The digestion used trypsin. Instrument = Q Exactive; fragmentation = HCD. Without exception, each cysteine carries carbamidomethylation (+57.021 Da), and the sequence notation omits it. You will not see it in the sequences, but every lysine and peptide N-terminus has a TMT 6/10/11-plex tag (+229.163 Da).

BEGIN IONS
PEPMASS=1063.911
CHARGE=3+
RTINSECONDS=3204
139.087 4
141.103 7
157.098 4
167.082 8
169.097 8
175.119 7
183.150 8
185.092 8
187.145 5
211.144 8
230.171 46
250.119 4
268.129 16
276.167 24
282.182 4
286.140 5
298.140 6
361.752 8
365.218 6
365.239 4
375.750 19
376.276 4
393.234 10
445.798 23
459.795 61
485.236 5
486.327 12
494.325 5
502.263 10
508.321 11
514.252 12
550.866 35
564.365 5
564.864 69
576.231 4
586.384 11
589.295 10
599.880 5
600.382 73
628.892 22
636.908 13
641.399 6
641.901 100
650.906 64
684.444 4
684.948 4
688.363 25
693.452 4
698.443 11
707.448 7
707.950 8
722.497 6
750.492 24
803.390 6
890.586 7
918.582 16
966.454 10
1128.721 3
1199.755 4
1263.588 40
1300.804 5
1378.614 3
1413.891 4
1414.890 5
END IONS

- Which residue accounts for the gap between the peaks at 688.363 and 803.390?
  The distance between the peaks is 115.027, which fits the residue mass of aspartate (D), 115.027.

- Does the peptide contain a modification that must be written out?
  None to report.

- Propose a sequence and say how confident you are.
  YKPAPLATLPSTLDPAEYDVSPETR
Reliability: 99%

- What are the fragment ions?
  [(141.103, "int PA-CO"), (157.098, "int PS-CO"), (167.082, "int PS-H2O"), (169.097, "int PA"), (175.119, "y1"), (183.150, "int PL-CO"), (185.092, "int PS"), (211.144, "int PL"), (230.171, "tag ion"), (268.129, "int PST-H2O"), (276.167, "y2"), (282.182, "int APL"), (286.140, "int PST"), (298.140, "int PAE"), (365.239, "a1"), (375.750, "b2²⁺"), (393.234, "b1"), (459.795, "b4²⁺"), (485.236, "y4-NH3"), (502.263, "y4"), (508.321, "b5²⁺"), (514.252, "int PSTLD"), (564.864, "b6²⁺"), (576.231, "int PAEYD"), (589.295, "y5"), (600.382, "b7²⁺"), (641.901, "b8-H2O²⁺"), (650.906, "b8²⁺"), (688.363, "y6"), (698.443, "b9-H2O²⁺"), (707.448, "b9²⁺"), (707.950, "b9²⁺ M+1"), (722.497, "a2"), (750.492, "b2"), (803.390, "y7"), (890.586, "a4"), (918.582, "b4"), (966.454, "y8"), (1128.721, "b6"), (1199.755, "b7"), (1263.588, "y11"), (1300.804, "b8"), (1378.614, "y12"), (1413.891, "b9"), (1414.890, "b9 M+1")]